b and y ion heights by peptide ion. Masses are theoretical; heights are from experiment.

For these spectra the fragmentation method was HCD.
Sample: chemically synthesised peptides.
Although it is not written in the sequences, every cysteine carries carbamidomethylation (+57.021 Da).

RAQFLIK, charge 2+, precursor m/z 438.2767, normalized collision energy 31
147.113 = 5088 <y1+>
228.146 = 126 <b2+>
252.140 = 283 <b4++>
260.197 = 1901 <y2+>
308.682 = 407 <b5++>
356.204 = 2181 <b3+>
365.224 = 15 <b6++>
373.281 = 173 <y3+>
503.272 = 7783 <b4+>
616.357 = 10000 <b5+>
648.408 = 40 <y5+>
719.445 = 125 <y6+>
729.441 = 3516 <b6+>

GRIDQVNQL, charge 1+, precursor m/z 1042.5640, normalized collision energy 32
214.130 = 434 <b2+>
442.241 = 10000 <b4+>
570.299 = 1247 <b5+>
669.368 = 850 <b6+>
783.411 = 828 <b7+>
911.469 = 1114 <b8+>

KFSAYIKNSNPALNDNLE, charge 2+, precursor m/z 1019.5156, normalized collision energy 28
148.060 = 438 <y1+>
261.145 = 2048 <y2+>
276.171 = 2124 <b2+>
363.203 = 1041 <b3+>
375.187 = 1104 <y3+>
434.240 = 1997 <b4+>
490.214 = 460 <y4+>
577.304 = 142 <b10++>
597.303 = 4832 <b5+>
604.257 = 1984 <y5+>
625.830 = 371 <b11++>
661.349 = 2222 <b12++>
710.387 = 9009 <b6+>
717.341 = 1895 <y6+>
717.891 = 2930 <b13++>
774.912 = 2734 <b14++>
788.378 = 516 <y7+>
832.426 = 6567 <b15++>
838.482 = 3555 <b7+>
881.934 = 400 <y16++>
885.431 = 9243 <y8+>
889.447 = 7524 <b16++>
945.989 = 7222 <b17++>
952.525 = 1445 <b8+>
955.468 = 194 <y17++>
999.474 = 625 <y9+>
1039.557 = 1777 <b9+>
1086.506 = 320 <y10+>
1153.600 = 10000 <b10+>
1200.549 = 487 <y11+>
1250.653 = 682 <b11+>
1321.690 = 3579 <b12+>
1328.644 = 2546 <y12+>
1434.774 = 5044 <b13+>
1441.728 = 1180 <y13+>
1548.817 = 1002 <b14+>
1604.792 = 834 <y14+>
1663.844 = 775 <b15+>
1675.829 = 298 <y15+>
1762.861 = 669 <y16+>
1777.887 = 182 <b16+>
1909.929 = 210 <y17+>

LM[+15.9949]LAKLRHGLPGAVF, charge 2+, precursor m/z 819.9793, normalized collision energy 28
166.086 = 835 <y1+>
261.127 = 1691 <b2+>
265.155 = 1774 <y2+>
374.211 = 1020 <b3+>
445.248 = 998 <b4+>
490.266 = 10000 <y5+>
575.350 = 2373 <b10++>
687.906 = 7788 <b13++>
689.919 = 1207 <y13++>
737.440 = 8472 <b14++>
763.437 = 901 <y14++>
797.430 = 2047 <y8+>
842.528 = 1459 <b7+>
953.532 = 1434 <y9+>
979.587 = 919 <b8+>
1066.616 = 1299 <y10+>
1149.693 = 6050 <b10+>
1194.711 = 1136 <y11+>
1265.748 = 866 <y12+>
1378.832 = 1016 <y13+>

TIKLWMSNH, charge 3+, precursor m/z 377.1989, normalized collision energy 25
156.077 = 7573 <y1+>
179.079 = 352 <y3++>
215.139 = 1990 <b2+>
244.600 = 280 <y4++>
270.120 = 1674 <y2+>
321.702 = 460 <b5++>
343.234 = 480 <b3+>
357.152 = 9727 <y3+>
456.318 = 1562 <b4+>
458.229 = 10000 <y7++>
488.192 = 8369 <y4+>
514.771 = 3933 <y8++>
642.397 = 1476 <b5+>
674.271 = 5122 <y5+>
787.356 = 5005 <y6+>

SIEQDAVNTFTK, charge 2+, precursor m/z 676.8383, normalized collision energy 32
147.113 = 1248 <y1+>
201.123 = 10000 <b2+>
248.160 = 3018 <y2+>
330.166 = 2157 <b3+>
390.716 = 62 <y7++>
395.229 = 2915 <y3+>
458.225 = 267 <b4+>
496.277 = 3447 <y4+>
512.259 = 125 <y9++>
573.251 = 451 <b5+>
576.780 = 54 <y10++>
610.320 = 9634 <y5+>
644.289 = 336 <b6+>
709.388 = 5923 <y6+>
743.357 = 74 <b7+>
780.425 = 5493 <y7+>
895.452 = 8823 <y8+>
1023.511 = 4062 <y9+>
1152.553 = 6592 <y10+>

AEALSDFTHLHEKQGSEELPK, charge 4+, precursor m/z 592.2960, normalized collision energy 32
147.113 = 3149 <y1+>
201.087 = 10000 <b2+>
244.166 = 6426 <y2+>
272.124 = 3899 <b3+>
357.250 = 891 <y3+>
508.275 = 892 <y9++>
543.267 = 964 <b10++>
544.950 = 478 <y14+++>
572.796 = 781 <y10++>
593.972 = 1516 <y15+++>
632.315 = 1672 <y16+++>
641.325 = 1620 <y11++>
661.325 = 8916 <y17+++>
697.867 = 865 <y12++>
699.020 = 3838 <y18+++>
708.340 = 694 <b19+++>
722.699 = 4934 <y19+++>
734.336 = 1252 <b7+>
740.365 = 668 <b13++>
759.388 = 2159 <y7+>
766.397 = 1423 <y13++>
816.921 = 1462 <y14++>
887.447 = 1003 <y8+>
890.455 = 735 <y15++>
947.968 = 1432 <y16++>
991.484 = 4888 <y17++>

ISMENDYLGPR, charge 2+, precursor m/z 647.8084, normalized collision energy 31
175.119 = 429 <y1+>
201.123 = 3096 <b2+>
272.172 = 802 <y2+>
303.174 = 111 <y5++>
329.193 = 4358 <y3+>
332.164 = 144 <b3+>
442.277 = 2065 <y4+>
461.206 = 251 <b4+>
482.230 = 111 <y8++>
547.750 = 496 <y9++>
575.249 = 84 <b5+>
591.266 = 207 <y10++>
605.341 = 3577 <y5+>
690.276 = 152 <b6+>
720.367 = 2300 <y6+>
834.410 = 10000 <y7+>
963.453 = 8237 <y8+>
1094.494 = 6514 <y9+>
1181.526 = 8833 <y10+>

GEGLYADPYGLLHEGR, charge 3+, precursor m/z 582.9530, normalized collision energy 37
175.119 = 1175 <y1+>
187.071 = 7100 <b2+>
232.140 = 3169 <y2+>
244.093 = 7998 <b3+>
249.625 = 636 <y4++>
306.167 = 344 <y5++>
357.177 = 612 <b4+>
361.183 = 2415 <y3+>
362.709 = 155 <y6++>
391.219 = 1443 <y7++>
472.751 = 1796 <y8++>
498.242 = 5820 <y4+>
520.240 = 163 <b5+>
521.277 = 8745 <y9++>
578.791 = 1655 <y10++>
611.326 = 5518 <y5+>
614.309 = 739 <y11++>
695.841 = 300 <y12++>
724.410 = 1979 <y6+>
781.432 = 10000 <y7+>
944.495 = 4595 <y8+>
1041.548 = 8184 <y9+>
1156.575 = 1305 <y10+>
1227.612 = 647 <y11+>

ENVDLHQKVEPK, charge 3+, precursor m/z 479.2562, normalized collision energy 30
147.113 = 1473 <y1+>
244.093 = 750 <b2+>
244.166 = 8462 <y2+>
373.208 = 537 <y3+>
433.248 = 4229 <y7++>
472.277 = 889 <y4+>
489.790 = 4375 <y8++>
547.304 = 10000 <y9++>
596.838 = 5273 <y10++>
600.372 = 666 <y5+>
645.328 = 865 <b11++>
653.859 = 1024 <y11++>
728.430 = 1438 <y6+>
865.489 = 464 <y7+>

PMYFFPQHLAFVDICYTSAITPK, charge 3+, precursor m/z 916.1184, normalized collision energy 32
147.113 = 4680 <y1+>
229.101 = 10000 <b2+>
244.166 = 9912 <y2+>
345.213 = 5840 <y3+>
392.164 = 6440 <b3+>
524.739 = 2561 <b8++>
539.232 = 4258 <b4+>
581.281 = 1720 <b9++>
616.366 = 1824 <y6+>
616.800 = 3711 <b10++>
686.301 = 3538 <b5+>
717.414 = 3247 <y7+>
797.382 = 4539 <b13++>
880.477 = 3628 <y8+>
1031.027 = 2382 <y18++>
1040.508 = 3955 <y9+>
1232.592 = 2507 <b10+>
1259.627 = 2661 <y21++>
1268.619 = 4153 <y11+>
1585.793 = 2147 <y14+>